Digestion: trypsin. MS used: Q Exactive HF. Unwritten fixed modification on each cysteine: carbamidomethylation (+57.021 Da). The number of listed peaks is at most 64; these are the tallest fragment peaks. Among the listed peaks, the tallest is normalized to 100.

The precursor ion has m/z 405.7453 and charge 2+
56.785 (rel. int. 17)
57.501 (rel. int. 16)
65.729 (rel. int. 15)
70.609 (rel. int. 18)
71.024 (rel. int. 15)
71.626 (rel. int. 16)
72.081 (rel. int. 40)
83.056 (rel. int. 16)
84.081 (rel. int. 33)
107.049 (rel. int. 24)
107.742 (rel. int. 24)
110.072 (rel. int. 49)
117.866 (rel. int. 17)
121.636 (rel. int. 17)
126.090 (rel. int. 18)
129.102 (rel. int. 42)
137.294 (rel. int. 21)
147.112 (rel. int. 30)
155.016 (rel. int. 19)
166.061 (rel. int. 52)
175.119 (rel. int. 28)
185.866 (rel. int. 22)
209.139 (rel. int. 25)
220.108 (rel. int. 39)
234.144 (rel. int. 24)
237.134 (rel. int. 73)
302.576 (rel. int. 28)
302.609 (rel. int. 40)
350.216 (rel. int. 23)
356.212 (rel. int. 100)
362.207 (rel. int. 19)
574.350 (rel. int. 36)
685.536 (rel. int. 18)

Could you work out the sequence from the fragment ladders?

For precursor m/z 405.7453 and charge 2+: neutral mass 809.476 Da.

y fragments, read from the C-terminus, starting with one water and one proton (19.018):
y1 147.112: +128.094 = K
y2 234.144: +87.032 = S
y3 362.207: +128.063 = Q
y5 574.350: +212.143 = a gap that fits L/I + V (order open)
From the last y ion to the whole peptide (MH+): 236.13 = a gap that fits H + V (order open)

b series, N-terminal residue first, counted from a proton (1.007):
b2 237.134: +236.127 = a gap that fits H + V (order open)
b3 350.216: +113.082 = L/I

Across the two ladders, b 350.216 to the complement of y 362.207: 99.07 = V

Partial sequence: [gap 236.127]LVQSK. Mass does not tell L from I, so L stands for either.

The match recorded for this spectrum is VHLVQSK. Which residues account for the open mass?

236.127 Da is VH, whose residues add up to 236.127.
The peptide's calculated mass is 809.476 Da.

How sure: very high
Assigned peaks: immonium V at 72.08 | immonium K-17 at 84.08 | immonium H at 110.07 | y1-18 at 129.10 | y1 at 147.11 | a2 at 209.14 | y2 at 234.14 | b2 at 237.13 | b3 at 350.22 | y6^2+ at 356.21 | y3 at 362.21 | y5 at 574.35